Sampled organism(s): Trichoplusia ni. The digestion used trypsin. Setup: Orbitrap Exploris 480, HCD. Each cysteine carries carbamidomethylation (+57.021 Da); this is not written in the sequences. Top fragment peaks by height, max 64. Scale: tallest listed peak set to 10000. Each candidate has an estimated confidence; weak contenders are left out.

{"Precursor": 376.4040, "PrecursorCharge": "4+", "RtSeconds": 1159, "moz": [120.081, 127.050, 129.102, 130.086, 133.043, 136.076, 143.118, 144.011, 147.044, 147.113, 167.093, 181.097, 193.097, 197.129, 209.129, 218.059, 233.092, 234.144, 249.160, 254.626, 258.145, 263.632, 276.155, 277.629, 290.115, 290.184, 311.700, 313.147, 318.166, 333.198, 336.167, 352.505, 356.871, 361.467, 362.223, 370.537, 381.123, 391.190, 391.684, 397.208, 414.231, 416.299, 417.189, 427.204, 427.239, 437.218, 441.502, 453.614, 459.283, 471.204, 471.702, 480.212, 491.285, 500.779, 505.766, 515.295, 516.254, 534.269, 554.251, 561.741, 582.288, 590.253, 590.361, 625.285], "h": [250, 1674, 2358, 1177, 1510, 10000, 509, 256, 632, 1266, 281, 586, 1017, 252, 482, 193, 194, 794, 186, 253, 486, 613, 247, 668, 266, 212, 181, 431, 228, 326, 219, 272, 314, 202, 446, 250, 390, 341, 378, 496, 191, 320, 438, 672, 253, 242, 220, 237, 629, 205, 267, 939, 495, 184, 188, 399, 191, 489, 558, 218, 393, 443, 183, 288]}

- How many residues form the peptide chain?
  Length: 11 residues.

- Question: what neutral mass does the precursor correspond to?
  Neutral mass = 4 × (m/z − 1.00728) = 1501.587 Da.

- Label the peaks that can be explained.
  y1 (147.113); y2 (234.144); y3 (397.208); y4 (534.269); y5(2+) (336.167); y7(2+) (480.212); y8(2+) (561.741); y9(2+) (590.253); b3 (381.123); y1-18 (129.102); y1-17 (130.086); y4-18 (516.254); y6-18(2+) (391.190); y6-17(2+) (391.684); y7-18(2+) (471.204); y7-17(2+) (471.702); internal CG (218.059); C(cam) immonium (133.043); Y immonium (136.076)

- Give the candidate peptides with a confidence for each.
  YCGYCQHHYSK (confidence 99%)

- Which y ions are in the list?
  y1, y2, y3, y4, y5, y7, y8 and y9.

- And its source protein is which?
  Nucleolar protein dao-5-like isoform X1 (LOC113495601, A0A7E5VPV7), residues 48 to 58; number of other genes with the same peptide: 1.

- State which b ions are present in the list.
  b3.

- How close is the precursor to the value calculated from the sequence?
  Using the theoretical m/z of 376.4040, one obtains an error of +0.1 ppm.